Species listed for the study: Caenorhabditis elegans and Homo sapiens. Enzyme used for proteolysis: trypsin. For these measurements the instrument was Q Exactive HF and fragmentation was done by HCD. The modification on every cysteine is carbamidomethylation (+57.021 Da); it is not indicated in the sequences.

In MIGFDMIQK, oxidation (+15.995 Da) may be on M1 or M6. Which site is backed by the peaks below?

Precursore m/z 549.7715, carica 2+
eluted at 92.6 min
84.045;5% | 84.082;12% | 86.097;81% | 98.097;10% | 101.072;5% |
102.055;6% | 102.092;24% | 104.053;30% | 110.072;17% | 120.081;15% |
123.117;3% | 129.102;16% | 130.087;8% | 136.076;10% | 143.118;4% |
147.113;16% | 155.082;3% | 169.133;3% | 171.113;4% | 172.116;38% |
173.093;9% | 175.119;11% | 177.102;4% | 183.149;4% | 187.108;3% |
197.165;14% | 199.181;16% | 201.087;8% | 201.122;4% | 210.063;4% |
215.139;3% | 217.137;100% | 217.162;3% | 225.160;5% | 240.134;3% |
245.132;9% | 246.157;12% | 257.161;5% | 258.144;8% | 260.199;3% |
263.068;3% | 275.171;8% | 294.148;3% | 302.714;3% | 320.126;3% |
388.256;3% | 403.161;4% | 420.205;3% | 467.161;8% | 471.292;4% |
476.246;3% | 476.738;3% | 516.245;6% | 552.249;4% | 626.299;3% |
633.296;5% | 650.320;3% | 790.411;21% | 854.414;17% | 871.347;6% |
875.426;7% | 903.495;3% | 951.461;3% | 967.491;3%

The site is M6, that is, MIGFDM[Oxidation]IQK. A modification at M6 accounts for b2 at 245.132, y5 at 650.320 and y7 at 854.414, whereas one at M1 does not.

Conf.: 99%
Explained peaks: 84.045 immonium Q-NH3 | 84.082 immonium K-NH3 | 86.097 immonium L/I | 101.072 immonium Q | 104.053 immonium M | 120.081 immonium F | 129.102 y1-H2O | 130.087 y1-NH3 | 143.118 int IG-CO | 147.113 y1 | 171.113 int IG | 217.137 a2 | 245.132 b2 | 257.161 y2-H2O | 258.144 y2-NH3 | 263.068 int DM[Oxidation] | 275.171 y2 | 320.126 int GFD | 388.256 y3 | 467.161 int GFDM[Oxidation] | 471.292 y4-CH4SO | 633.296 y5-NH3 | 650.320 y5 | 790.411 y7-CH4SO | 854.414 y7 | 903.495 y8-CH4SO | 967.491 y8